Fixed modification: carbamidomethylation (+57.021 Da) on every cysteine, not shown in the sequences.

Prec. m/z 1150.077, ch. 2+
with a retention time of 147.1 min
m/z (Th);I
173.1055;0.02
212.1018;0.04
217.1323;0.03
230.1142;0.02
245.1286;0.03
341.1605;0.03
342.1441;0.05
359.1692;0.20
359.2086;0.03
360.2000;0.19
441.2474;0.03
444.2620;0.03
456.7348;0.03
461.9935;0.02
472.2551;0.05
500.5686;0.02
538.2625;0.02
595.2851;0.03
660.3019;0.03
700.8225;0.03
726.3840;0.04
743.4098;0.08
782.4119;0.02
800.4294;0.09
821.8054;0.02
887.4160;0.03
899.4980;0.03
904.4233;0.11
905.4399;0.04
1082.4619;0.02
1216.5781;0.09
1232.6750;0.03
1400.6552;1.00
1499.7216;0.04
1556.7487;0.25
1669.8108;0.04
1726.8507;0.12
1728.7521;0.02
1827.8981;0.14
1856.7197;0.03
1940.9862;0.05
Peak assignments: b2 (212.1018), int PF-CO (217.1323), int PF (245.1286), b3-H2O (341.1605), b3-NH3 (342.1441), b3 (359.1692), y3 (360.2000), a4 (444.2620), b4 (472.2551), y7 (660.3019), y14++ (700.8225), b7-NH3 (726.3840), b7 (743.4098), b8-H2O (782.4119), b8 (800.4294), y9-NH3 (887.4160), b9 (899.4980), y9 (904.4233), y19-H2O++ (905.4399), y12 (1216.5781), y14 (1400.6552), y15 (1499.7216), y16 (1556.7487), y17 (1669.8108), y18 (1726.8507), y19 (1827.8981), y20 (1940.9862)
Candidates:
1) NPFLTGLGVPSPTNPFGAGDQGR	confident
Mods: none
Matched intensity: 89%
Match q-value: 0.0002
Organism: Mus musculus

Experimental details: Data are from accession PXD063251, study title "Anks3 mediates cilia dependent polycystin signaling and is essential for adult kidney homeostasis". Taxon: Mus musculus. The study asks how Anks3 mediates cilia-dependent polycystin signaling in the kidney. Anks3 was immunoprecipitated from primary kidney cell cultures of an inducible Pkd1 conditional mouse line, with (Pkd1 knockout) or without (wild type) in vitro doxycycline induction, three mice each. The Anks3 interactors and phosphorylation changes were compared by label-free proteomics. Conditions of this sample: strain: Pkd1 flox/flox; Pax8rtTA; TetOCre; material: primary kidney cell culture; extract: anti-Anks3 immunoprecipitate, 75 kDa gel band. Digestion protease: trypsin. MS/MS acquired on Q Exactive Plus.